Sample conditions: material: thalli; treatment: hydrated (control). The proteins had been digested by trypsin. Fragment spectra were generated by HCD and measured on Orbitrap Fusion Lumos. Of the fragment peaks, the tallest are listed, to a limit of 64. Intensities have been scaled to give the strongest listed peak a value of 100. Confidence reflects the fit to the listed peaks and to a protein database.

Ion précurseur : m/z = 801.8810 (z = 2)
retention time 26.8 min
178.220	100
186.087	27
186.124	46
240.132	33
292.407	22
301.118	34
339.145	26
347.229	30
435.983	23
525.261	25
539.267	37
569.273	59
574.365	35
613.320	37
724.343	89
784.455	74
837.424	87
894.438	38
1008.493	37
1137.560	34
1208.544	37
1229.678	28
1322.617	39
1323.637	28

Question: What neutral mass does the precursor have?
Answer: 1601.747 Da = 2 × (m/z − 1.00728).

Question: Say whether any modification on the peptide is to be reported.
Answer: No reportable modification.

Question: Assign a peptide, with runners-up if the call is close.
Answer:
#1 GSHGLSGQIGNEANVY, almost certain

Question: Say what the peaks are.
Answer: b4 = 339.145; b6 = 539.267; b8 = 724.343; b9 = 837.424; b10 = 894.438; b11 = 1008.493; b12(2+) = 569.273; b14 = 1322.617; internal GQ = 186.087; internal GNE = 301.118

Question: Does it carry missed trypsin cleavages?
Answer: Zero missed sites.

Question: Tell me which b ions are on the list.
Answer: b4, b6, b8, b9, b10, b11, b12 and b14.

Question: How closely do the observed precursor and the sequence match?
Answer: m/z calculated: 801.8790. Resulting error: +2.5 ppm.

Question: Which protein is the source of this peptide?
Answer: C-phycocyanin alpha chain (cpcA, Q1XDA9, Pyropia yezoensis), residues 138 to 153.